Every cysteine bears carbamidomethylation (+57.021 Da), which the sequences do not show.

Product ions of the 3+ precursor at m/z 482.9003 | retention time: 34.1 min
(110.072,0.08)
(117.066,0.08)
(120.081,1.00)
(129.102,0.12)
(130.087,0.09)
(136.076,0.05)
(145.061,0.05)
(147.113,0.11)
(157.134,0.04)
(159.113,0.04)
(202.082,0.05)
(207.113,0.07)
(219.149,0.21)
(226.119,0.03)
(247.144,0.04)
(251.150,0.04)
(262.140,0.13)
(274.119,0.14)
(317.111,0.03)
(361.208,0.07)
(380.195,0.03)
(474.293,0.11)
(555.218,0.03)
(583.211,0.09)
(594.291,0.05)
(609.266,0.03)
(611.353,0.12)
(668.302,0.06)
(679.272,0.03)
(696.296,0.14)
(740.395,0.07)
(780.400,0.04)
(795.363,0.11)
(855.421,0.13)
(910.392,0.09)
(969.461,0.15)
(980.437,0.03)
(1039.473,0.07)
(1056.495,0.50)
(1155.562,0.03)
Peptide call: GSFVSNDEHLVDK
Assignment confidence: high
PTMs: none; Formula: C62H95N17O23; Mass error: +0.3 ppm; Intensity explained: 79%; Cleavages seen: 11 of 12; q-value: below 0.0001; Protein: GntR family transcriptional regulator (FUT82_10530, A0A0B7GU03); Protein positions: 69-81
Annotated peaks: 110.072 is imm(H), 117.066 is a_2, 120.081 is imm(F), 129.102 is y_1-18, 130.087 is y_1-17, 145.061 is b_2, 147.113 is y_1, 202.082 is internal-SN, 219.149 is internal-FV-28, 247.144 is internal-FV, 251.150 is internal-HL, 262.140 is y_2, 274.119 is b_3-18, 317.111 is internal-SND, 361.208 is y_3, 380.195 is internal-EHL, 474.293 is y_4, 611.353 is y_5, 740.395 is y_6, 855.421 is y_7, 969.461 is y_8, 1039.473 is y_9-17, 1056.495 is y_9, 1155.562 is y_10

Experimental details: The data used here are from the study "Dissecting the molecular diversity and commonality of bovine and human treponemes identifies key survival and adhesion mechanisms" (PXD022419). Conditions of this sample: organism: Treponema phagedenis; material: cell pellet. Peptides were generated by digestion with trypsin. Acquisition was done on Q Exactive.